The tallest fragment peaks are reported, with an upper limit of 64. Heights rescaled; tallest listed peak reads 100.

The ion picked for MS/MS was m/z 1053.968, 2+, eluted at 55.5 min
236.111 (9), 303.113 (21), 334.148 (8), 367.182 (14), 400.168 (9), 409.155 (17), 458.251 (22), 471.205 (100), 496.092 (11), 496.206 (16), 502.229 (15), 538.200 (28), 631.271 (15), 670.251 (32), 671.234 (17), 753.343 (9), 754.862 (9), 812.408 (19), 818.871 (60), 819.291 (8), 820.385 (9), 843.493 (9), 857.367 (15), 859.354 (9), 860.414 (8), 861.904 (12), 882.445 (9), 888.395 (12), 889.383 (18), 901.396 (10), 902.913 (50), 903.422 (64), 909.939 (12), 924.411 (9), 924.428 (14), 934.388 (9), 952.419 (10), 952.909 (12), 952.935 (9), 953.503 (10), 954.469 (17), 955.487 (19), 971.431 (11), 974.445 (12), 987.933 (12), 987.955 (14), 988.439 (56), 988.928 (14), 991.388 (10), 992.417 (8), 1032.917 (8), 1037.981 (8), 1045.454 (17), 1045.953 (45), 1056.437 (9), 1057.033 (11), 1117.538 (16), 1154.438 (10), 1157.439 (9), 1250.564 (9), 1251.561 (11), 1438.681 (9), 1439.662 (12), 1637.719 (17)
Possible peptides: {"C[Propionamide]QPAPPIDEDLPEERPDD": 0.90}
PTMs: propionamide on C1
Chemical formula: C88H135N23O35S
Explained intensity: 35%
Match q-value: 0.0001
Observed mass: 2105.921 Da
Residues the ladder does not order: C1-Q2, P5-L11, P12-E13, R15-D18
Peak identities:
* 303.113 = b2+
* 400.168 = b3+
* 471.205 = b4+
* 502.229 = y4+
* 631.271 = y5+
* 818.871 = y14++
* 857.367 = y7+
* 902.913 = y16++
* 903.422 = y16++ isotope
* 1045.454 = p-NH3++
* 1250.564 = b11+
* 1251.561 = b11+ isotope

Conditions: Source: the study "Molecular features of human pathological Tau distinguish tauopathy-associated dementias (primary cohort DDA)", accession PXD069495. The sample was taken from Homo sapiens. Recorded for this sample: material: cerebral cortex; clinical group: Alzheimer disease; extract: sarkosyl-insoluble fraction. Digested with trypsin. The instrument used was timsTOF Pro.